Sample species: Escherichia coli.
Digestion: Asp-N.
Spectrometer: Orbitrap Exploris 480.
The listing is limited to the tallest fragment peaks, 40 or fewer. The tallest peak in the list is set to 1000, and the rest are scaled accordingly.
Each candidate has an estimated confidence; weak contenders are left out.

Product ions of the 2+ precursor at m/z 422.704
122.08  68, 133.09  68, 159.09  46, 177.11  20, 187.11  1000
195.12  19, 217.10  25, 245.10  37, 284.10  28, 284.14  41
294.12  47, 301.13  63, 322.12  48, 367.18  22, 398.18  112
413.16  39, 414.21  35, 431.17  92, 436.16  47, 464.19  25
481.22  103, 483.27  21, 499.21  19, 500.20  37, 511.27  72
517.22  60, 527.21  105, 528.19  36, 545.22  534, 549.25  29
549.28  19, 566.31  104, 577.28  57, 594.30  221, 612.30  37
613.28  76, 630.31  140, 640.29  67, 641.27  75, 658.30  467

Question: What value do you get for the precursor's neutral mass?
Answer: Result 843.393 Da; calc: (m/z − 1.00728) × 2.

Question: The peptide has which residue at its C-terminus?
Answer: Alanine (A).

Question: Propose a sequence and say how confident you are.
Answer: M(ox)PWNLPA [secure, 98%]

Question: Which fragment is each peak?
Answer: 159.09 is imm(W), 187.11 is y2, 217.10 is a2, 245.10 is b2, 284.14 is int. PW, 301.13 is int. WN, 367.18 is b3-CH4SO, 398.18 is int. PWN, 413.16 is b3-H2O, 414.21 is int. WNL, 431.17 is b3, 481.22 is b4-CH4SO, 511.27 is int. PWNL, 517.22 is a4, 527.21 is b4-H2O, 528.19 is b4-NH3, 545.22 is b4, 594.30 is b5-CH4SO, 630.31 is a5, 640.29 is b5-H2O, 641.27 is b5-NH3, 658.30 is b5

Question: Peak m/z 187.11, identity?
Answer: For m/z 187.11, the assignment is y2: the last 2 residues (PA), charge 1+.

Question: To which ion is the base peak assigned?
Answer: Identity of m/z 187.11: y2 - the last 2 residues (PA), charge 1+.

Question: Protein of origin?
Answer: Dihydrofolate reductase (folA, P0ABQ4), residues 20 to 26.

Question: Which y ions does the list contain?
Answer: y2.